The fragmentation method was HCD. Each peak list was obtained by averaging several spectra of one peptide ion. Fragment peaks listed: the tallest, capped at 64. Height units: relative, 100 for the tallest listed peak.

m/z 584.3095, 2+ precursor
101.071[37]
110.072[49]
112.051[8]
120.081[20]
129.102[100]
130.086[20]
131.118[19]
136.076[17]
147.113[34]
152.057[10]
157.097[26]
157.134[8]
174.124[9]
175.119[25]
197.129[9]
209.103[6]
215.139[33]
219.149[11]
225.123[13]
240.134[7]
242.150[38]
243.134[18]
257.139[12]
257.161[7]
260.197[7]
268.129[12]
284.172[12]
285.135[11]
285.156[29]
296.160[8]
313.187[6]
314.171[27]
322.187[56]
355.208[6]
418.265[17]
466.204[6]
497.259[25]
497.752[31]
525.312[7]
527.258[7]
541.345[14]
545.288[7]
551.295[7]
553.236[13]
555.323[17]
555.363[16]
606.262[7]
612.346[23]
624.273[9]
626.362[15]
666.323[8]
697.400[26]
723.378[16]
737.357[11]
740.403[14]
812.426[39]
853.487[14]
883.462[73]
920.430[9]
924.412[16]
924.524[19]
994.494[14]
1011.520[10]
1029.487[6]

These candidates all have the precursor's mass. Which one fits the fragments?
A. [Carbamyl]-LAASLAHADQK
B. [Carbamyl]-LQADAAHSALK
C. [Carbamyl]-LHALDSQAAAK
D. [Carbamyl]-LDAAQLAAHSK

Choice B, [Carbamyl]-LQADAAHSALK. Per candidate, the matched b and y ions number 3 for A, 11 for B, 3 for C and 5 for D.

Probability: 99%
Fragment ions: immonium Q 101.071, immonium H 110.072, a1 129.102, y1-NH3 130.086, y1 147.113, b1 157.097, internal-AH 209.103, a2 257.161, y2 260.197, b2-NH3 268.129, b2 285.156, y4 418.265, y10-H2O++ 497.259, y10-NH3++ 497.752, y5 555.323, y6 626.362, y7 697.400, y8 812.426, y9 883.462, y10-NH3 994.494, y10 1011.520